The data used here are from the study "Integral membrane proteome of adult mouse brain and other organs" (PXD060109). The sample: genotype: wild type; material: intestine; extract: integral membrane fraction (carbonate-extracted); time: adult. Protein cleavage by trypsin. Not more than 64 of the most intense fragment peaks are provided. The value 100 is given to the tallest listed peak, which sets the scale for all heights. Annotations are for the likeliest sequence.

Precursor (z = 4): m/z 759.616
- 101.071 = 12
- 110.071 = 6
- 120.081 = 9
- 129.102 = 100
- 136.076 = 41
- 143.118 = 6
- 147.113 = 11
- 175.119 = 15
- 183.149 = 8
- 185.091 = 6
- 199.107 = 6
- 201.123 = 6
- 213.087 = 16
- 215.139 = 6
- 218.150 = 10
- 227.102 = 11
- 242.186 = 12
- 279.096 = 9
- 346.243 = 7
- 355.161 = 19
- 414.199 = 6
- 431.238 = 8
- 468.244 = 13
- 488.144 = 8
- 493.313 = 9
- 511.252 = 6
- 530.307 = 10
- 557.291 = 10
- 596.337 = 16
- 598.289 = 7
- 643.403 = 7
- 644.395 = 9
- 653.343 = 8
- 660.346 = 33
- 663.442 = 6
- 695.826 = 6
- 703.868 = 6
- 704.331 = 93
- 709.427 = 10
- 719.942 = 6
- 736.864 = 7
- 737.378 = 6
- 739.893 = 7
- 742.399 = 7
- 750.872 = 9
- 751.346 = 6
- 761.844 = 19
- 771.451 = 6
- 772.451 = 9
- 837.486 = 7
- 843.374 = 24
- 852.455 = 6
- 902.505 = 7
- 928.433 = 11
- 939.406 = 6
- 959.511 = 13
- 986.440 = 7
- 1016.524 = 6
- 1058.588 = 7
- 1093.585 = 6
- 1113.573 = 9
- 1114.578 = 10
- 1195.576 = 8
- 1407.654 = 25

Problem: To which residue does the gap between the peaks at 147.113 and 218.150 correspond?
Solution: The match is alanine (A): gap 71.037, residue mass 71.037.

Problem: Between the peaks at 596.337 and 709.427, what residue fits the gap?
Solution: The step is 113.090; leucine or isoleucine (L/I) has residue mass 113.084 and matches it.

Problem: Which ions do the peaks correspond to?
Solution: imm Q 101.071; imm F 120.081; y(1)-H2O 129.102; imm Y 136.076; y(1) 147.113; int. DP-CO 185.091; int. PE-CO 199.107; y(2)-NH3 201.123; int. DP 213.087; y(2) 218.150; int. PE 227.102; b(2) 242.186; int. YD 279.096; y(3) 346.243; int. PEGA 355.161; int. PEGAI 468.244; int. DPDC(+57.02) 488.144; y(4) 493.313; b(6) 596.337; y(10) 2+ 598.289; y(12) 2+ 704.331; b(7) 709.427; y(13) 2+ 761.844; b(8) 837.486; y(14) 2+ 843.374; y(8)-H2O 902.505; y(16) 2+ 928.433; y(10) 1195.576; y(12) 1407.654

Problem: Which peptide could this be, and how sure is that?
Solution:
#1 IKPEGAIQNNDGLYDPDC(+57.02)DEQGLFKAK [firm]